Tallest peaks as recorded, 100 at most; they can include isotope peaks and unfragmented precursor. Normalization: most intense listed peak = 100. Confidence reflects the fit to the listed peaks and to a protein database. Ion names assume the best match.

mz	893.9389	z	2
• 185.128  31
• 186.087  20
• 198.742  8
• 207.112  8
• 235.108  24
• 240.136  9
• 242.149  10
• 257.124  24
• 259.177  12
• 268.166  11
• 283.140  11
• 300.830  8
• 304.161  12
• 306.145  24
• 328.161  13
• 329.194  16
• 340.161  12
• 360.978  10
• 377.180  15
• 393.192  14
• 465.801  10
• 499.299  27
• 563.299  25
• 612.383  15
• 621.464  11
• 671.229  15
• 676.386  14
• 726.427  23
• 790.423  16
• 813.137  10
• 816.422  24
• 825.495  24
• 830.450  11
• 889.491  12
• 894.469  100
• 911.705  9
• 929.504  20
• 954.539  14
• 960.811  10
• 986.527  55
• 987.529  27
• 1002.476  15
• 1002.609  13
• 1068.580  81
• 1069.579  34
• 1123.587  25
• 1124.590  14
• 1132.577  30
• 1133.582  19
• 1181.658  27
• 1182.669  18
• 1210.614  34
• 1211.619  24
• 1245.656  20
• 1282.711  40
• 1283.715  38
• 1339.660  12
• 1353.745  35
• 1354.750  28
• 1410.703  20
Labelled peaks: 304.16 = y_2+ +ER, 816.42 = y_7+, 929.50 = y_8+ +L, 986.53 = y_9+ +G, 1123.59 = y_10+ +H, 1210.61 = y_11+ +S, 1339.66 = y_12+ +E, 1410.70 = y_13+ +A, 235.11 = b_2+ +YA, 306.15 = b_3+ +A, 377.18 = b_4+ +A, 207.11 = a_2+, 242.15 = int(GLA), 987.53 = y_9+ isotope, 1124.59 = y_10+ isotope, 1211.62 = y_11+ isotope
Candidate peptides:
1. YAAAAESHGLAALQEER, probability 0.99
Modifications: none; Mass error: -0.7 ppm; Intensity explained: 27%; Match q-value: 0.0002; Source protein: NAD-dependent epimerase/dehydratase domain-containing protein (CT0189, Q8KFY1); Position in protein: 227-243; Protein's organism: Chlorobaculum tepidum; Measured neutral mass: 1785.863 Da; Termini: one end was not made by the enzyme; Residues whose order the peaks leave open: Y1-A2, A11-E15, E16-R17

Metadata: The sample derives from Chlorobaculum tepidum TLS. The sample: material: whole cell lysate; time: 40 hours post incubation. Digestion enzyme: trypsin. Fragmentation mode: HCD.